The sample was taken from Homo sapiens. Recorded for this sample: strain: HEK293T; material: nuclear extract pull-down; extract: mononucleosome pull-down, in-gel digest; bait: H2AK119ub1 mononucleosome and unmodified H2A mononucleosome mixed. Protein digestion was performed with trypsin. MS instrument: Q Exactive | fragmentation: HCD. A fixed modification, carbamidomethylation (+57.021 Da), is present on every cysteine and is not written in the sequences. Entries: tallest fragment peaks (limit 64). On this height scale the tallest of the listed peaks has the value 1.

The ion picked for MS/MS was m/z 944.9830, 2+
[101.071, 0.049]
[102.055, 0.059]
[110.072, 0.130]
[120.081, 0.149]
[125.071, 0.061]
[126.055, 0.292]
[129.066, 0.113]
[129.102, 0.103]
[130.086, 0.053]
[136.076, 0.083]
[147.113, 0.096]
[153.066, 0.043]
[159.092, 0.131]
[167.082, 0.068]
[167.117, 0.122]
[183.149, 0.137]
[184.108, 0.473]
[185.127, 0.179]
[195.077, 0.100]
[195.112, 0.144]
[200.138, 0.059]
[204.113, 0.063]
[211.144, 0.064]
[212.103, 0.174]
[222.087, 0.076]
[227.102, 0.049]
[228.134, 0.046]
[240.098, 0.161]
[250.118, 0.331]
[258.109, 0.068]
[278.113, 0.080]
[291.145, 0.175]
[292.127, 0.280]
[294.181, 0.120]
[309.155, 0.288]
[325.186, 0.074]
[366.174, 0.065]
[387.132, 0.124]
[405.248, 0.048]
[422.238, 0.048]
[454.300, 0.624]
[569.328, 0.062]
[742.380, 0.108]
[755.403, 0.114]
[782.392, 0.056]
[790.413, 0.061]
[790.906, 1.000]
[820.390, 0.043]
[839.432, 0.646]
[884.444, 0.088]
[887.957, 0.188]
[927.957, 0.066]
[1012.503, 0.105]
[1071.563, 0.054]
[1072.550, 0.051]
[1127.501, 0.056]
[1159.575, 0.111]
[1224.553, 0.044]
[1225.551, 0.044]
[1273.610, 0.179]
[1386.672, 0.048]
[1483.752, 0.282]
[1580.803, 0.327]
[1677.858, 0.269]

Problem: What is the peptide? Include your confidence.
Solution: NPPPPINFQEWDGLVR[+10.0083]
Confidence: 0.99

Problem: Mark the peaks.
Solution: 185.127: y1 +R[+10.0083], 454.300: y4 +GLV, 569.328: y5 +D, 755.403: y6 +W, 884.444: y7 +E, 1012.503: y8 +Q, 1159.575: y9 +F, 1273.610: y10 +N, 1483.752: y12 +PI, 742.380: y12 2+, 1580.803: y13 +P, 790.906: y13 2+, 1677.858: y14 +P, 839.432: y14 2+, 887.957: y15 2+ +P, 212.103: b2 +NP, 309.155: b3 +P, 167.117: y1-H2O, 782.392: y13-NH3 2+, 195.077: b2-NH3, 291.145: b3-H2O, 292.127: b3-NH3, 184.108: a2, 183.149: int PI-CO, 195.112: int PP, 200.138: int IN-CO, 211.144: int PI, 228.134: int IN, 240.098: int QE-H2O, 258.109: int QE, 325.186: int PIN, 405.248: int PPPI, 422.238: int PPIN, 101.071: imm. Q, 102.055: imm. E, 120.081: imm. F, 159.092: imm. W